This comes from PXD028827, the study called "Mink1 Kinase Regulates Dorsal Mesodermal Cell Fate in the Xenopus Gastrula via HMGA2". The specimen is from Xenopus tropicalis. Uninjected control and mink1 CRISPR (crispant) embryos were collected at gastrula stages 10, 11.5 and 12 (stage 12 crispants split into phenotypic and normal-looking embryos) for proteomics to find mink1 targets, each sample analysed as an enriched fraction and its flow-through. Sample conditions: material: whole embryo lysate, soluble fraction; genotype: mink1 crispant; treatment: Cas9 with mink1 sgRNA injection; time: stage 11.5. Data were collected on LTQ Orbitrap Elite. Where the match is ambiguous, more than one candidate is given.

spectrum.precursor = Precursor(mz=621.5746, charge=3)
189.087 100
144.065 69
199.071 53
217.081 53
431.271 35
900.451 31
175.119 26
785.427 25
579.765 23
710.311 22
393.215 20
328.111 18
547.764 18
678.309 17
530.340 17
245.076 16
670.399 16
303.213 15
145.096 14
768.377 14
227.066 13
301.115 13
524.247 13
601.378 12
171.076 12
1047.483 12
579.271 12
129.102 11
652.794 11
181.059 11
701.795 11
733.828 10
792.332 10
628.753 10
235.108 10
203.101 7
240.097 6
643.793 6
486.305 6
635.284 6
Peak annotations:
175.119 y1
303.213 y2
431.271 y3
530.340 y4
601.378 y5
768.377 y6
217.081 b2
670.399 y6-H3PO4
785.427 y7-H3PO4
393.215 y7-H3PO4^2
900.451 y8-H3PO4
1047.483 y9-H3PO4
524.247 y9-H3PO4^2
628.753 y10-NH3^2
652.794 y11-H3PO4^2
710.311 y12-H3PO4^2
199.071 b2-H2O
328.111 b3-H2O
189.087 a2
227.066 internal ED-H2O
245.076 internal ED
Leading candidate: DTEDEQM(ox)DDS(ph)AVQKR [0.99]
Elemental formula: C68H112N21O36PS | Intensity explained: 66% | Observed mass: 1861.702 Da